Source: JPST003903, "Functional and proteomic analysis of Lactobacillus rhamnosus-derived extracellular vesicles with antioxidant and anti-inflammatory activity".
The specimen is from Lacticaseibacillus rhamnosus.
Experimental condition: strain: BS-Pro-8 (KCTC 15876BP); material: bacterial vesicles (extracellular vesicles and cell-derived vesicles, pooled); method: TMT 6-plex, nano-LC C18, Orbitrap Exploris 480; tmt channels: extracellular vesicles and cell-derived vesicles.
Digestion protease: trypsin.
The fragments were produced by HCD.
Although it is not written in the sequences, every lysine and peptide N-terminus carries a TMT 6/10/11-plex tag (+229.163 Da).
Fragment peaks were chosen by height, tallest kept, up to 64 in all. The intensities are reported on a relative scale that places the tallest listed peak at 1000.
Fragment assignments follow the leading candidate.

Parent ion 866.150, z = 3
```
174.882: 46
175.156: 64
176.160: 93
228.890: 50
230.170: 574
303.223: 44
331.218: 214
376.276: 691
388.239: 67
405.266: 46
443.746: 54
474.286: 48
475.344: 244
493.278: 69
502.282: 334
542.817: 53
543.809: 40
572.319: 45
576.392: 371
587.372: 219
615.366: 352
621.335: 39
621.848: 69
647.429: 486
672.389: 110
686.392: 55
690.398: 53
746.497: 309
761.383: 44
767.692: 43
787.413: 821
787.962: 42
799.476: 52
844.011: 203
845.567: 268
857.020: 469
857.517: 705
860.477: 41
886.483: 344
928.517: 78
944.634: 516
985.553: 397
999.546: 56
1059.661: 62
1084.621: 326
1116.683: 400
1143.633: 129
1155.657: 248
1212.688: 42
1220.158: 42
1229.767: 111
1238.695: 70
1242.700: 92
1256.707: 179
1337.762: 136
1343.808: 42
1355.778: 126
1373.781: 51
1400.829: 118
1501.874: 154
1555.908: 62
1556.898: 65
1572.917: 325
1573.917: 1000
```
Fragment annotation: whole tag 230.170 | y8++ 543.809 | y9++ 572.319 | y10++ 621.848 | b4+ 686.392 | b5+ 799.476 | precursor-NH3+++ 860.477 | b6+ 928.517 | y9+ 1143.633 | y10+ 1242.700 | y11-H2O+ 1337.762 | y11+ 1355.778
Hits: {"LIDDLEANQIVGPSEGSKPR": "very likely, 90%"}
Modifications: only the fixed ones
Elemental formula: C107[13C]8H192N28[15N]2O37
Theoretical neutral mass: 2595.4274 Da
Observed mass: 2595.428 Da
Probably mixed in: TGNIGDVVVATVK, charge 2, m/z 866.03; its peaks: y1+ 376.276 | b2+ 388.239 | y2+ 475.344 | b3+ 502.282 | y3+ 576.392 | b4+ 615.366 | y4+ 647.429 | b5+ 672.389 | y5+ 746.497 | b6+ 787.413 | y6+ 845.567 | b7+ 886.483 | y7+ 944.634 | b8+ 985.553 | y8+ 1059.661 | b9+ 1084.621 | y9+ 1116.683 | b10+ 1155.657 | y10+ 1229.767 | b11+ 1256.707 | y11+ 1343.808 | y12+ 1400.829